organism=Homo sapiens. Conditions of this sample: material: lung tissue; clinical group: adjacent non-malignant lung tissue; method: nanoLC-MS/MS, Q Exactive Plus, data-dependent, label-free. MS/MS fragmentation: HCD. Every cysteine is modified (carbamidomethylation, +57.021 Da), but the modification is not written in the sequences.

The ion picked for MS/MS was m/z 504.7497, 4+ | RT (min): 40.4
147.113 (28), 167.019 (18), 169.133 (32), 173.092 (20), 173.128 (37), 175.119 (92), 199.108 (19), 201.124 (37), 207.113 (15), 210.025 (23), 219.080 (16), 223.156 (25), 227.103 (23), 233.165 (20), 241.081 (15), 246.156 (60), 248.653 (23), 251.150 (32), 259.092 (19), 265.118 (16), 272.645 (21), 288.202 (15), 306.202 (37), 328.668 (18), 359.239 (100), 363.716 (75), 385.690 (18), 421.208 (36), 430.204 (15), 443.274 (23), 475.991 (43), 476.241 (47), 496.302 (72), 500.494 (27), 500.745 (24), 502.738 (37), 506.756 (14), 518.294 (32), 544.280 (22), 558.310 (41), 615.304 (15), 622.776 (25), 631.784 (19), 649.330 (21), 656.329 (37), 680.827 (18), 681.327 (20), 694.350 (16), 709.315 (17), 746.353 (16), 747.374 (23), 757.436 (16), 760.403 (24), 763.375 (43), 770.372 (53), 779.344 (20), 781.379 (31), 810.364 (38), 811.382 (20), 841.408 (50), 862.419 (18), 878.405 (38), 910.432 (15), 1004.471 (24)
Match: DGTRKPVEEYANCHLAR (confidence 99%)
Modifications: only the fixed ones
Elemental formula: C84H134N28O28S
Calculated mass: 2014.9643 Da
Precursor mass error: +2.7 ppm
Bonds covered: 11 of 16
From protein: Serotransferrin (TF, P02787)
Stretches of unproven order: G2-R4, K5-V7
Peak identities:
175.119: y1
223.156: int HL-CO
241.081: int EE-H2O
246.156: y2
248.653: y4^2+
251.150: int HL
259.092: int EE
328.668: y5^2+
359.239: y3
385.690: y6^2+
421.208: y7^2+
430.204: b4
443.274: int GTRK
475.991: y16^4+
476.241: y16^4+ 13C
496.302: y4
500.494: precursor-NH3^4+
500.745: precursor-NH3^4+ 13C
502.738: y8^2+
506.756: b9^2+
622.776: y10-H2O^2+
631.784: y10^2+
656.329: y5
680.827: b12^2+
681.327: b12^2+ 13C
770.372: y6
841.408: y7
1004.471: y8